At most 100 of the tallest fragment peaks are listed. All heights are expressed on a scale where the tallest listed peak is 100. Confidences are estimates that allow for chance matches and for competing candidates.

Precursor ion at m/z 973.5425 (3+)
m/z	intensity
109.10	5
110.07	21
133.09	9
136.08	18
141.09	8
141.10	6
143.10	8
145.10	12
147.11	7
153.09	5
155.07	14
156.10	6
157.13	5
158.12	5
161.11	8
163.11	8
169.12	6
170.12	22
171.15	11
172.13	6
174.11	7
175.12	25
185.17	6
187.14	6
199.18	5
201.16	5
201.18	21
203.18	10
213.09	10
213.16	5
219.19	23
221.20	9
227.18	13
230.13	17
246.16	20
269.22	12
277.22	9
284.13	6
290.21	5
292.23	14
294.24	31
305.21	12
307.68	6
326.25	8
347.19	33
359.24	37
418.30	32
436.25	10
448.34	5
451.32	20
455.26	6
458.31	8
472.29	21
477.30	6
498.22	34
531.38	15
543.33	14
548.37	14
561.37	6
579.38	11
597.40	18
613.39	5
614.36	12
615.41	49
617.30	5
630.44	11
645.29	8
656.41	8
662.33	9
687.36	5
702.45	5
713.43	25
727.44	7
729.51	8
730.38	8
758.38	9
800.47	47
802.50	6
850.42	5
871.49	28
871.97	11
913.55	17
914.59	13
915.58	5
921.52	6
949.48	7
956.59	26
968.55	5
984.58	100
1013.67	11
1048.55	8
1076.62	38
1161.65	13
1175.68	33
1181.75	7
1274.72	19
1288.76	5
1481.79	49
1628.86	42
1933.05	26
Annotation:
175.12 y_1
472.29 y_4
543.33 y_5
656.41 y_6
713.43 y_7
800.47 y_8
913.55 y_9
1076.62 y_10
1175.68 y_11
1288.76 y_12
1933.05 y_18
477.30 b_2
614.36 b_3
307.68 b_3(2+)
727.44 b_4
871.49 b_6
436.25 b_6(2+)
984.58 b_7
1481.79 b_12
1628.86 b_13
455.26 y_4-NH3
498.22 int. PPSTD
645.29 int. PPSTDF
110.07 H immonium
136.08 Y immonium
Best hit: [iTRAQ8plex]-TAHISGLPPSTDFIVYLSGLAPSIR with an M+2 precursor
Assignment confidence: secure, 99%
Chemical formula: C127[13C]7H214N33[15N]O38; Matched intensity: 41%; Bonds covered: 16 of 24; From protein: Tenascin (TNC, P24821); Position in protein: 1492-1516; Order not fixed by the main ion series: T1-A2, S5-G6, P8-D12, P22-I24

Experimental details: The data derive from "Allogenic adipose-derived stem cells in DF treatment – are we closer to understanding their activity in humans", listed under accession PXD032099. The sample was sourced from Homo sapiens. Recorded for this sample: material: wound scraping; clinical group: neuropathic diabetic foot ulcer. Digestion was done with trypsin. The mass spectrometer used for acquisition was Q Exactive. Fragment peaks have been charge-reduced to 1+ wherever their charge could be determined.